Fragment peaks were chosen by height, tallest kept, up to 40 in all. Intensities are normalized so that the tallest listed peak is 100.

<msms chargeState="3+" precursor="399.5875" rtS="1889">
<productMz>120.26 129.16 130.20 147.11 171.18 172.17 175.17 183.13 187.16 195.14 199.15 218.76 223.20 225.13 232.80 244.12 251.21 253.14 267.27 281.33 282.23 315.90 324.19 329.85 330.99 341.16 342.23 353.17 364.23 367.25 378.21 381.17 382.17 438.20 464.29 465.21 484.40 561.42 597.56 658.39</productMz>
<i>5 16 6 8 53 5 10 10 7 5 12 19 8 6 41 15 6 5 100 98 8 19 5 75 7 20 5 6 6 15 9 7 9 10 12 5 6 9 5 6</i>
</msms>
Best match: VVPLRPPPPPK
Conf.: 0.90
Could also be: none close
Modified residues: none | Calculated mass: 1195.7441 Da | Share of listed intensity explained: 20% | Cleavages seen: 5 of 10 | Taxon: Homo sapiens | Precursor neutral mass: 1195.741 Da | Residues whose order the peaks leave open: P3-P7
What each peak is: 171.18 -> a(2)+ or y(3)++ | 341.16 -> y(3)+ | 129.16 -> y(1)-H2O+ | 244.12 -> y(2)+ | 199.15 -> b(2)+ | 438.20 -> y(4)+ | 147.11 -> y(1)+ | 324.19 -> y(3)-NH3+

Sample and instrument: The biological source of the sample is Homo sapiens. The sample: run type: fraction series; strain: HCCLM3; material: cultured cells; health: hepatocellular carcinoma; medium: DMEM with 10% fetal bovine serum; extract: whole-cell lysate tryptic peptides, high-pH reversed-phase fractionated; fraction: 6. The protease here was trypsin. Recorded with HCD fragmentation (instrument: Q Exactive HF). Fragments were measured at unit resolution, so match them within 0.5 m/z.